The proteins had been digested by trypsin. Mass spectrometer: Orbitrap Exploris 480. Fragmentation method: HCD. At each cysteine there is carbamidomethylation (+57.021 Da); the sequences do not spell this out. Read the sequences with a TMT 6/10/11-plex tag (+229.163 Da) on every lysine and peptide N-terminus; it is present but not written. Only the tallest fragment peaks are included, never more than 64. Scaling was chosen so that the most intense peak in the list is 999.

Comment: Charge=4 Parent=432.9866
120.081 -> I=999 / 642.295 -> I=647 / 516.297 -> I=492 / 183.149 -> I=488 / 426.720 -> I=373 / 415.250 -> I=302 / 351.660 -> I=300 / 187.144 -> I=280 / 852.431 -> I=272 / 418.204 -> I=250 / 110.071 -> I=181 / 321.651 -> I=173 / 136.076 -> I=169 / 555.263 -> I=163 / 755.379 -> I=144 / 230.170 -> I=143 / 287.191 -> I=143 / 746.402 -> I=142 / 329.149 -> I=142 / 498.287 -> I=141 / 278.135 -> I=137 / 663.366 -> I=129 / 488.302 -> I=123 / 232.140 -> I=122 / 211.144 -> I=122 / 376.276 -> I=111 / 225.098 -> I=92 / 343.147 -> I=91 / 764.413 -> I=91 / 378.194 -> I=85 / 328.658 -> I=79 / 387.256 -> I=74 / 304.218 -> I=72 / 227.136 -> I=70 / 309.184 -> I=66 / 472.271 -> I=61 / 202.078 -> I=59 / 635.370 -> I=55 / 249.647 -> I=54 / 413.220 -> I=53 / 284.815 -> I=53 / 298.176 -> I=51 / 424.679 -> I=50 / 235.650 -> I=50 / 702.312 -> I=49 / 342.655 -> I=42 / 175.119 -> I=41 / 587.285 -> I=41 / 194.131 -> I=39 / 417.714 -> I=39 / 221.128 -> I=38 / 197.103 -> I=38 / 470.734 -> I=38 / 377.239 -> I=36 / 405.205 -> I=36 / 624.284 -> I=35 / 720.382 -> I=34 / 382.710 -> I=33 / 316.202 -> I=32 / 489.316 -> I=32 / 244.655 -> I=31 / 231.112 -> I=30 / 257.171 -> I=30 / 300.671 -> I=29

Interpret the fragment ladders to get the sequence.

The precursor ion at m/z 432.9866 carries charge 4+, so its neutral mass is 1727.917 Da.

y-ion series, C-terminus onward, starting at 19.018 (water plus a proton):
y1 175.119: +156.101 = R
y2 232.140: +57.021 = G
y? 418.204: +186.064 = possibly W, or A + D, or E + G (order not shown)
y? 555.263: +137.059 = H
y? 642.295: +87.032 = S
y? 755.379: +113.084 = L/I
y? 852.431: +97.052 = P
Remainder from the last y ion to MH+: 876.49 = a stretch of undetermined residues

b series read N-terminus first; origin at a proton (1.007):
b1 287.191: +286.184 = G with the terminal +229.16
b2 415.250: +128.059 = Q
b3 516.297: +101.047 = T
b4 663.366: +147.069 = F
b5 764.413: +101.047 = T

The complement of y 852.431 lies 113.09 from b 764.413: L/I

Combined: GQTFTLPLSH<186.064>GR. These steps give only the mass of each gap. Any L could be I.

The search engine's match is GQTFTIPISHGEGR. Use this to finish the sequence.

186.064 = GE (calculated 186.064)
Peptide mass: 1727.916 Da (calculated).

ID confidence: very high
Assigned peaks: 110.071 -> imm(H) | 120.081 -> imm(F) | 175.119 -> y1 | 183.149 -> internal-IP-CO | 197.103 -> internal-SH-CO | 211.144 -> internal-IP | 225.098 -> internal-SH | 230.170 -> tag ion | 232.140 -> y2 | 278.135 -> y5^2 | 284.815 -> y8^3 | 287.191 -> b1 | 298.176 -> internal-PIS | 321.651 -> y6^2 | 378.194 -> y7^2 | 387.256 -> a2 | 415.250 -> b2 | 417.714 -> y8-H2O^2 | 418.204 -> y4 | 426.720 -> y8^2 | 488.302 -> a3 | 498.287 -> b3-H2O | 516.297 -> b3 | 555.263 -> y5 | 624.284 -> y6-H2O | 635.370 -> a4 | 642.295 -> y6 | 663.366 -> b4 | 746.402 -> b5-H2O | 755.379 -> y7 | 764.413 -> b5 | 852.431 -> y8